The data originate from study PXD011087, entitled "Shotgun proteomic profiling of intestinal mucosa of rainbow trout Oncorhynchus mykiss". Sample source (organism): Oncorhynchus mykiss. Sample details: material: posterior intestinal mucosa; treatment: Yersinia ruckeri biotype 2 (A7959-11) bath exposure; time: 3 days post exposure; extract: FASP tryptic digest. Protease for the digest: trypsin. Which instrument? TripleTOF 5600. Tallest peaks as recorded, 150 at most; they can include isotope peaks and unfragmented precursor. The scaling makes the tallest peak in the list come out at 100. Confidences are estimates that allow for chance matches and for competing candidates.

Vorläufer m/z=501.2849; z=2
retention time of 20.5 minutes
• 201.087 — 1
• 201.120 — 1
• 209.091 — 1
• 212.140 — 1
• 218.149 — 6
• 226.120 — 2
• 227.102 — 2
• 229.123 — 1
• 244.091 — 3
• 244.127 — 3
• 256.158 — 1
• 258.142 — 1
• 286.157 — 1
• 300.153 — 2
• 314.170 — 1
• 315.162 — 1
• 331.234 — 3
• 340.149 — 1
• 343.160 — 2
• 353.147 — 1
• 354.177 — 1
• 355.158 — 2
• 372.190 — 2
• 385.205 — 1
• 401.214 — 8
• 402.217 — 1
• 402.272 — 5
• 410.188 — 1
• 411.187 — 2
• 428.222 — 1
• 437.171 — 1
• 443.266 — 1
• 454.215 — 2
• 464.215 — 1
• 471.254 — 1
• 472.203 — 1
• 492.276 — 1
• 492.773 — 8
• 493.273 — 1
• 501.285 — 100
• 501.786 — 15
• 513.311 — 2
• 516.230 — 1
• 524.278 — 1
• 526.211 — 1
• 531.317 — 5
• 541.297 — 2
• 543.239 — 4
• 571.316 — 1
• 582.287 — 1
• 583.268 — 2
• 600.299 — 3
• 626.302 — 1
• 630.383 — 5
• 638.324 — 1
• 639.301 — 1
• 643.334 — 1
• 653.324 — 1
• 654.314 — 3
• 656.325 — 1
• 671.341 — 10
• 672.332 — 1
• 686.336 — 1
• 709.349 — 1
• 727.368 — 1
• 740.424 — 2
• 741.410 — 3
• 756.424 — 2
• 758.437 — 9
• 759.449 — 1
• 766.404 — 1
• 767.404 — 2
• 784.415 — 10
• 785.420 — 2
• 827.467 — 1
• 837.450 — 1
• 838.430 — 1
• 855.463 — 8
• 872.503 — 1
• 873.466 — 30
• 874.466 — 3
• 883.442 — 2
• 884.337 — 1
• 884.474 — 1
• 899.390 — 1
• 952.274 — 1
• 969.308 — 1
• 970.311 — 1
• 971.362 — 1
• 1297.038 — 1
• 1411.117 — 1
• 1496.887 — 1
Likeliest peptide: KDQVEALAK
Confidence: high, 99%
PTMs: none | Calculated mass: 1000.5553 Da | Residues whose order the peaks leave open: none
Peak identities:
218.149 → y2
331.234 → y3
402.272 → y4
531.317 → y5
630.383 → y6
758.437 → y7
873.466 → y8
244.127 → b2
372.190 → b3
471.254 → b4
600.299 → b5
671.341 → b6
784.415 → b7
855.463 → b8
201.120 → y2-NH3
513.311 → y5-H2O
740.424 → y7-H2O
741.410 → y7-NH3
226.120 → b2-H2O
227.102 → b2-NH3
354.177 → b3-H2O
355.158 → b3-NH3
582.287 → b5-H2O
583.268 → b5-NH3
653.324 → b6-H2O
654.314 → b6-NH3
766.404 → b7-H2O
767.404 → b7-NH3
837.450 → b8-H2O
838.430 → b8-NH3
756.424 → a7
827.467 → a8
492.276 → precursor-H2O++
492.773 → precursor-NH3++
501.285 → precursor++
201.087 → int EA
244.091 → int DQ
300.153 → int VEA
314.170 → int EAL
343.160 → int DQV
385.205 → int EALA
472.203 → int DQVE
493.273 → precursor-NH3++ iso1
501.786 → precursor++ iso1
785.420 → b7 iso1
874.466 → y8 iso1